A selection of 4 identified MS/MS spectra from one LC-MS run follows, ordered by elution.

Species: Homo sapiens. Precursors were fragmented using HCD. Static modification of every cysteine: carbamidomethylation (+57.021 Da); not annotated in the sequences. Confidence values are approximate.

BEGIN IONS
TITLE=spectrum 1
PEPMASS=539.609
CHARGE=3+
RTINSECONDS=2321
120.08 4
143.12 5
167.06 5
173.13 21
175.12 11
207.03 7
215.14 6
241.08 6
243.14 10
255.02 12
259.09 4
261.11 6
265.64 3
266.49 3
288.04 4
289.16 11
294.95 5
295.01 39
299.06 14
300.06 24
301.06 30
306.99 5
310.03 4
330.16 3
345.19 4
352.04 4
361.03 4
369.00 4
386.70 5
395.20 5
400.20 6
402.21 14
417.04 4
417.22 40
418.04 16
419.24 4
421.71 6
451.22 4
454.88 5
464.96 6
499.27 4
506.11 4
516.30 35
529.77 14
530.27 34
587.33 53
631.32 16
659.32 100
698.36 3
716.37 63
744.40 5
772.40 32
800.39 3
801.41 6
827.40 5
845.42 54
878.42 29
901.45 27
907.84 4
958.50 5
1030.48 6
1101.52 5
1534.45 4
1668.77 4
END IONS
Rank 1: RSTGQELEEAVQNR
Assignment confidence: 99%
Mods: none
Assignments: y1 = 175.12; internal EL-CO = 215.14; internal EE-H2O = 241.08; internal EL = 243.14; internal EE = 259.09; b5^2+ = 265.64; y2 = 289.16; b6^2+ = 330.16; b3 = 345.19; b7^2+ = 386.70; y3-NH3 = 400.20; b4 = 402.21; y3 = 417.22; b8^2+ = 451.22; y4-NH3 = 499.27; y4 = 516.30; b5 = 530.27; y5 = 587.33; a6 = 631.32; b6 = 659.32; y6-H2O = 698.36; y6 = 716.37; a7 = 744.40; b7 = 772.40; y7-H2O = 827.40; y7 = 845.42; b8 = 901.45; y8 = 958.50; b9 = 1030.48; b10 = 1101.52

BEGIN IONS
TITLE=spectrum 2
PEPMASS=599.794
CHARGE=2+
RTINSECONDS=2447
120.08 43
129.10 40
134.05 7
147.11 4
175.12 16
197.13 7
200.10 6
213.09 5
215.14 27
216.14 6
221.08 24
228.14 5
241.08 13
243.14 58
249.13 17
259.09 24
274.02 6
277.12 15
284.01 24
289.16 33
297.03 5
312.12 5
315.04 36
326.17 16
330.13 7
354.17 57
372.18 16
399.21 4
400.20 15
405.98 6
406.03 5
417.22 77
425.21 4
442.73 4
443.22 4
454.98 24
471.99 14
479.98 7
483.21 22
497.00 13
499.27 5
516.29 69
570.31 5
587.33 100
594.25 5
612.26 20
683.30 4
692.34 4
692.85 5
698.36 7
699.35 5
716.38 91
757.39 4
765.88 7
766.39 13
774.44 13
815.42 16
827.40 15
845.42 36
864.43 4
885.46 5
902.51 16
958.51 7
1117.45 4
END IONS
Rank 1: [-17.0265]-QELEEAVQNR
Assignment confidence: 99%
Mods: cyclisation to pyroglutamate on the N-terminus
Assignments: y1 = 175.12; a2 = 213.09; internal EL-CO = 215.14; internal VQ = 228.14; b2 = 241.08; internal EL = 243.14; internal EE = 259.09; y2 = 289.16; internal EEA-H2O = 312.12; a3 = 326.17; internal EEA = 330.13; b3 = 354.17; internal ELE = 372.18; y3-H2O = 399.21; y3-NH3 = 400.20; y3 = 417.22; internal LEEA = 443.22; b4 = 483.21; y4-NH3 = 499.27; y4 = 516.29; y5-NH3 = 570.31; y5 = 587.33; b5-H2O = 594.25; b5 = 612.26; b6 = 683.30; y6-H2O = 698.36; y6-NH3 = 699.35; y6 = 716.38; y7-H2O = 827.40; y7 = 845.42; y8 = 958.51

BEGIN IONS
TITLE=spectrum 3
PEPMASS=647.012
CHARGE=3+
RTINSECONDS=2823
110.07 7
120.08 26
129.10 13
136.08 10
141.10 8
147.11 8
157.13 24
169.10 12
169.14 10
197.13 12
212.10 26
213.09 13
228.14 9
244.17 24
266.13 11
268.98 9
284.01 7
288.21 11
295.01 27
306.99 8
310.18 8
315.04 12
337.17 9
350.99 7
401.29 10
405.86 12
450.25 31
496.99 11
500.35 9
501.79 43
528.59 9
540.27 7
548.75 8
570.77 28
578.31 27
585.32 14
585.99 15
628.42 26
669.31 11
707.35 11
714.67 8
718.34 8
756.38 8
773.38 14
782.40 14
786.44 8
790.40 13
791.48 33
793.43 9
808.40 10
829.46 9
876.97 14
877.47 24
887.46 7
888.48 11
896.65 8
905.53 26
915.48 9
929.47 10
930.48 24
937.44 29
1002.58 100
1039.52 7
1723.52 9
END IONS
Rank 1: HQALQETEPNYQVLIR
Assignment confidence: 99%
Mods: none
Assignments: imm(H) = 110.07; imm(Y) = 136.08; internal PN = 212.10; internal QV = 228.14; b2 = 266.13; y2 = 288.21; b3 = 337.17; y3 = 401.29; b4 = 450.25; y4 = 500.35; y8^2+ = 501.79; b5 = 578.31; y5 = 628.42; b6 = 707.35; b7-H2O = 790.40; y6 = 791.48; y13-NH3^2+ = 793.43; b7 = 808.40; y7 = 905.53; b8 = 937.44; y8 = 1002.58

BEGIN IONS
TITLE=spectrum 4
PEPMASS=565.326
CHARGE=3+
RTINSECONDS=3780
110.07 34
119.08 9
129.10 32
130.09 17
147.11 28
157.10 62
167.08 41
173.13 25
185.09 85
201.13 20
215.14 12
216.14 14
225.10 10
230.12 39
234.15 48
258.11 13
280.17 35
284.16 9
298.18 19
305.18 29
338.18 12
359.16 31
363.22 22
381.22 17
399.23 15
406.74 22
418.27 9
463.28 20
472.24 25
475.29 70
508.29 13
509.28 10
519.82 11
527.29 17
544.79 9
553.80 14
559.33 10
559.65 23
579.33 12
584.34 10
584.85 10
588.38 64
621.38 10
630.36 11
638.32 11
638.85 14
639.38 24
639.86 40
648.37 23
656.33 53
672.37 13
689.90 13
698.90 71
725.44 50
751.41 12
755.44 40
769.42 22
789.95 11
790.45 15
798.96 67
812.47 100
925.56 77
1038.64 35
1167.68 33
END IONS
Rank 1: PSLTQEILSHLGLASK
Assignment confidence: 99%
Mods: none
Assignments: imm(H) = 110.07; y1-H2O = 129.10; y1-NH3 = 130.09; y1 = 147.11; a2 = 157.10; b2-H2O = 167.08; b2 = 185.09; y4-NH3^2+ = 201.13; internal LT = 215.14; y2-H2O = 216.14; internal SH = 225.10; internal TQ = 230.12; y2 = 234.15; internal QE = 258.11; b3-H2O = 280.17; b3 = 298.18; y3 = 305.18; internal LSH = 338.18; internal TQE = 359.16; y7^2+ = 363.22; b4-H2O = 381.22; b4 = 399.23; y8^2+ = 406.74; y4 = 418.27; y9^2+ = 463.28; internal LTQE = 472.24; y5 = 475.29; y10^2+ = 519.82; b5 = 527.29; b10-H2O^2+ = 544.79; b10^2+ = 553.80; precursor-H2O^3+ = 559.33; precursor-NH3^3+ = 559.65; y11^2+ = 584.34; y11^2+ 13C = 584.85; y6 = 588.38; b6-H2O = 638.32; b12^2+ = 638.85; y12-H2O^2+ = 639.38; y12-NH3^2+ = 639.86; y12^2+ = 648.37; b6 = 656.33; y13-H2O^2+ = 689.90; y13^2+ = 698.90; y7 = 725.44; b7-H2O = 751.41; y14^2+ = 755.44; b7 = 769.42; y15-H2O^2+ = 789.95; y15-NH3^2+ = 790.45; y15^2+ = 798.96; y8 = 812.47; y9 = 925.56; y10 = 1038.64; y11 = 1167.68